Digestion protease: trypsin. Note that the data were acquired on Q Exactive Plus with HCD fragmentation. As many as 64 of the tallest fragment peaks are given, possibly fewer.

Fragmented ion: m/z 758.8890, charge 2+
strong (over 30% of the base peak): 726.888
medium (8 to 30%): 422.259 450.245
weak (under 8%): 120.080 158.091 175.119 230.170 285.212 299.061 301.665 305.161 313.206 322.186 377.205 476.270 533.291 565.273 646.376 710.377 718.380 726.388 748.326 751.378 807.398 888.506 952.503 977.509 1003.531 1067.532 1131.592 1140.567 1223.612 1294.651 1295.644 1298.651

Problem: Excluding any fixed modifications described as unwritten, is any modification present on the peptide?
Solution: Yes. On the peptide: a TMT 6/10/11-plex tag on the N-terminus and oxidation on M1.

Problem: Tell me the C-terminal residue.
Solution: The residue is arginine (R).

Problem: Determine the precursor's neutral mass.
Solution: 1515.763 Da, which is the difference m/z − 1.00728 multiplied by 2.

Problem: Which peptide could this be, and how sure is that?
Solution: (+229.16)-M(+15.99)YGILEDQFR
How sure: 99%

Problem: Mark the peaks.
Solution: 175.119 y1 | 322.186 y2 | 450.245 y3 | 565.273 y4 | 807.398 y6 | 977.509 y8 | 1140.567 y9 | 377.205 b1 | 710.377 b4 | 952.503 b6 | 1067.532 b7 | 158.091 y1-NH3 | 305.161 y2-NH3 | 476.270 b2-CH4SO | 533.291 b3-CH4SO | 646.376 b4-CH4SO | 888.506 b6-CH4SO | 1003.531 b7-CH4SO | 1131.592 b8-CH4SO | 726.888 prec-CH4SO 2+ | 120.080 immonium F | 230.170 tag ion

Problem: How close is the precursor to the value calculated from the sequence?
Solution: The computed m/z is 758.8870; the error is therefore +2.6 ppm.

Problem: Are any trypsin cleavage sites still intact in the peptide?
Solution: None were missed.